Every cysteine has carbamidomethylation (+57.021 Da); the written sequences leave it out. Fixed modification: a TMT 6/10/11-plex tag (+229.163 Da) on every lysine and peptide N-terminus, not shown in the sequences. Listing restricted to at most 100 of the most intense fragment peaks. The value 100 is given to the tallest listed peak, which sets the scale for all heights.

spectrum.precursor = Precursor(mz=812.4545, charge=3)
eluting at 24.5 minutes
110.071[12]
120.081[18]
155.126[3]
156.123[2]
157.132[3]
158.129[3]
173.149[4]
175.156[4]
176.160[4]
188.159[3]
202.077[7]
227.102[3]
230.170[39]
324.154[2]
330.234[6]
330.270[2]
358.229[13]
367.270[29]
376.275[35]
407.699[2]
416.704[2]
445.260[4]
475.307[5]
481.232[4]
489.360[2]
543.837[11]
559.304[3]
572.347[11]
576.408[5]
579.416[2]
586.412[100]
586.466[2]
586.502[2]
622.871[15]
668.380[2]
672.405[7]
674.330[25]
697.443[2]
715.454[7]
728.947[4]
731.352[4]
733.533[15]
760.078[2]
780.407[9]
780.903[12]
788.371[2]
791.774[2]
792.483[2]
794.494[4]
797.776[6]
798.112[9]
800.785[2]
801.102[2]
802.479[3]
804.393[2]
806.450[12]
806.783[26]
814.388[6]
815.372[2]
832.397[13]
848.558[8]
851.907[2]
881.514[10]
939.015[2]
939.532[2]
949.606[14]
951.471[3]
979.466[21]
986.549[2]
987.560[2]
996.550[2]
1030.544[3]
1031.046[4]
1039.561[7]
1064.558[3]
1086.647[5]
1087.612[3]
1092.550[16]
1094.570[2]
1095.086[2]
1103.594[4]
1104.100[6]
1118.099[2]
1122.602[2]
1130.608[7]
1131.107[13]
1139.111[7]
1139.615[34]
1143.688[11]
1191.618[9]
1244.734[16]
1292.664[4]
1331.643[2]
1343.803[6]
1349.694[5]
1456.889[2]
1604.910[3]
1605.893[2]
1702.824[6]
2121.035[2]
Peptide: QSNDGTFLVTGHTDKK, 99%
PTMs: only the fixed ones
Formula: C98[13C]12H178N25[15N]3O33
Theoretical neutral mass: 2434.3425 Da
Intensity explained: 59%
Backbone bonds with an ion: 15 of 15
Source protein: OmpA family protein (EU348_11990, A0A411DNB2)
Position in protein: 385-400
Fragment ions: imm H (110.07), imm F (120.08), whole tag (230.17), a1 (330.23), b1 (358.23), y2++ (367.27), y1 (376.28), b2 (445.26), y4++ (475.31), y5++ (543.84), b3 (559.30), y6++ (572.35), y7++ (622.87), y8++ (672.41), b4 (674.33), y9++ (728.95), b5 (731.35), y2 (733.53), y10++ (802.48), p-H2O+++ (806.45), p-NH3+++ (806.78), b6-H2O (814.39), b6-NH3 (815.37), b6 (832.40), y3 (848.56), b14++ (851.91), y12++ (881.51), y4 (949.61), a7 (951.47), b7 (979.47), b15++ (1030.54), y15-NH3++ (1031.05), y15++ (1039.56), a8 (1064.56), b8 (1092.55), y6 (1143.69), b9 (1191.62), y7 (1244.73), b10 (1292.66), y8 (1343.80), b11 (1349.69), y9 (1456.89), b14 (1702.82)

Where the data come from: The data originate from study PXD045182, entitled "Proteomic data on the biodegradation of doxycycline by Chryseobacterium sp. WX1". The sample is from Chryseobacterium sp. P567. Conditions of this sample: strain: WX1; material: cells; time: 24 h; medium: doxycycline degradation medium. Digestion protease: trypsin. Instrument: Orbitrap Exploris 480; fragmentation: HCD.